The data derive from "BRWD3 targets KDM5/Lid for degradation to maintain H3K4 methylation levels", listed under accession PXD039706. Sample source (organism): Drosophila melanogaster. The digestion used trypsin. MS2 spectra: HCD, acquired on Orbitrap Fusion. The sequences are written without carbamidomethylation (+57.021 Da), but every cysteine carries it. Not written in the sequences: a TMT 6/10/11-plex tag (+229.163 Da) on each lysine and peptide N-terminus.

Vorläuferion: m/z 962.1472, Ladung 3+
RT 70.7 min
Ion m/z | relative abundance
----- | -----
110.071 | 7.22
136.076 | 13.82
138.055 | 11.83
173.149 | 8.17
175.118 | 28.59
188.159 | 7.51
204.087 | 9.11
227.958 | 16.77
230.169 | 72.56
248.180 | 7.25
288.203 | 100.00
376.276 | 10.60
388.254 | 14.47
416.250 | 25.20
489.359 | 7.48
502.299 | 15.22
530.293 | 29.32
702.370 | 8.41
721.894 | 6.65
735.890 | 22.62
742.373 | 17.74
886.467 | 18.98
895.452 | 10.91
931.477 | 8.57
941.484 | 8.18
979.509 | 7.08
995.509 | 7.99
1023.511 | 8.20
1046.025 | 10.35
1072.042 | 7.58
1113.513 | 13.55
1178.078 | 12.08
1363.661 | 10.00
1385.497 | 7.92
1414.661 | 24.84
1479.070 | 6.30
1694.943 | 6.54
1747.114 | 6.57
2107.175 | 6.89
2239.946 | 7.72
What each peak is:
175.118	y1+ +R
288.203	y2+ +L
502.299	y4+ +VD
895.452	y7+ +TYE
1023.511	y8+ +Q
1414.661	y11+ +PYM
886.467	y12++ +K
1072.042	y16++
1178.078	y18++ +PD
416.250	b1+ +W
530.293	b2+ +N
742.373	b4+ +PD
1113.513	b8+
735.890	b9++ +K
931.477	b12++ +PYM
995.509	b13++ +Q
1046.025	b14++ +T
388.254	a1+
136.076	imm Y
230.169	tag ion
Candidates:
  WNPDNAGEKPYMQTYEVDLR, probability 0.99
Theoretical neutral mass: 2883.4267 Da | Precursor error: -2.4 ppm | Neutral mass: 2883.420 Da | Residues whose order the peaks leave open: P3-D4, N5-E8, P10-M12, Y15-E16, V17-D18